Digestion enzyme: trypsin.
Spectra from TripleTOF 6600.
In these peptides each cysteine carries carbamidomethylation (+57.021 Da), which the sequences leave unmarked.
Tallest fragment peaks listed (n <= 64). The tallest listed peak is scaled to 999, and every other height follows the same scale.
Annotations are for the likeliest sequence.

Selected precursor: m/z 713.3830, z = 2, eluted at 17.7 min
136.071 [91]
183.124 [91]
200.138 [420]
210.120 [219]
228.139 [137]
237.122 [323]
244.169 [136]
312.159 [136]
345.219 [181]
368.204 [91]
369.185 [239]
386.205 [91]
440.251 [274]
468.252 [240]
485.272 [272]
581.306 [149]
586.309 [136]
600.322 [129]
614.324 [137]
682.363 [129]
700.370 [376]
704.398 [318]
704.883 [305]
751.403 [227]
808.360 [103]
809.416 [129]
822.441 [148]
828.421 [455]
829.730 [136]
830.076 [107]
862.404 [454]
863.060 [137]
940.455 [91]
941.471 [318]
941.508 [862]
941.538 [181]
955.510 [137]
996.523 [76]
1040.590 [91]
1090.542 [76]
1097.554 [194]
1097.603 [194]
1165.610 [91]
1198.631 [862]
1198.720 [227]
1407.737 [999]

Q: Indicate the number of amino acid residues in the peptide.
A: A total of 14 residues.

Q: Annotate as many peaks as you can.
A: y2 +PK = 244.17, y3 +T = 345.22, y6 +PSG = 586.31, y7 +N = 700.37, y8 +Q = 828.42, y9 +I = 941.51, y10 +V = 1040.59, y11 +G = 1097.60, y12 +T = 1198.63, b4 = 386.21, b5 +V = 485.27, y7-H2O = 682.36, b2-H2O = 210.12, b3-NH3 = 312.16, b5-NH3 = 468.25, b8-H2O = 822.44, a2 = 200.14, p-NH3++ = 704.88

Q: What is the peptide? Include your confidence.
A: QVTGVIQNPSGTPK
Match confidence: almost certain, 99%

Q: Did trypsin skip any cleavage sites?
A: No missed sites.

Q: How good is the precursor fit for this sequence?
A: Calc. m/z 713.3884, error -7.6 ppm.

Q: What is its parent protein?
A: Oxysterol-binding protein (T265_03869, A0A075A211), residues 756 to 769.